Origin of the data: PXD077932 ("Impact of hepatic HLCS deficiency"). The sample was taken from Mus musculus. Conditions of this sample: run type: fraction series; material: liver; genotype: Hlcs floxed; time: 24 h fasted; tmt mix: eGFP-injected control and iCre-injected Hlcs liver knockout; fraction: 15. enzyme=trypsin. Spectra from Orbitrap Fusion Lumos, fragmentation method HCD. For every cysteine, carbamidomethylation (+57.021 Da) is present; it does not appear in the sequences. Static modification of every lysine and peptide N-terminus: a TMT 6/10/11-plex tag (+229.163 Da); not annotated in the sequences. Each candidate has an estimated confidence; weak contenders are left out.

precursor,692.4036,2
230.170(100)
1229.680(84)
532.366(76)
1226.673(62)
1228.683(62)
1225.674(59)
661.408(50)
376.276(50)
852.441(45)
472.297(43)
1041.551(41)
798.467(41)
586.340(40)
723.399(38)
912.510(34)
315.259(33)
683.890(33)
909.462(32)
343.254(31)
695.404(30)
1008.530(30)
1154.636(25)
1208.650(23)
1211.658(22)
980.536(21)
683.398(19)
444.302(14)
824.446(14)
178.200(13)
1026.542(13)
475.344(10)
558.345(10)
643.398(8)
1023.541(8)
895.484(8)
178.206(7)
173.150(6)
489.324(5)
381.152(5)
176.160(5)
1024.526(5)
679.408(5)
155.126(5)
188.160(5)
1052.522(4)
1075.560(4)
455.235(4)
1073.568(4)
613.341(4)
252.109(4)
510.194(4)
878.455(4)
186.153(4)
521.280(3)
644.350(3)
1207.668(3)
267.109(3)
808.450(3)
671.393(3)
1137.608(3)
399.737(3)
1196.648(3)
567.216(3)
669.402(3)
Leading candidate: IENHEGVK
Confidence in the match: 0.99
Modifications: only the fixed ones | Calculated monoisotopic mass: 1382.7924 Da | Precursor mass error: +0.2 ppm | Residues the ladder does not order: none
What each peak is: whole tag (230.170), int(NH) (252.109), int(HE) (267.109), a1 (315.259), b1 (343.254), y1 (376.276), int(ENH) (381.152), y5++ (399.737), a2 (444.302), b6++ (455.235), b2 (472.297), y2 (475.344), int(ENHE) (510.194), y7++ (521.280), y3 (532.366), a3 (558.345), b3 (586.340), y4-H2O (643.398), y4 (661.408), precursor-H2O++ (683.398), precursor-NH3++ (683.890), a4 (695.404), b4 (723.399), y5 (798.467), a5 (824.446), b5 (852.441), y6-NH3 (895.484), b6 (909.462), y6 (912.510), a7 (980.536), b7 (1008.530), y7-H2O (1023.541), y7-NH3 (1024.526), y7 (1041.551)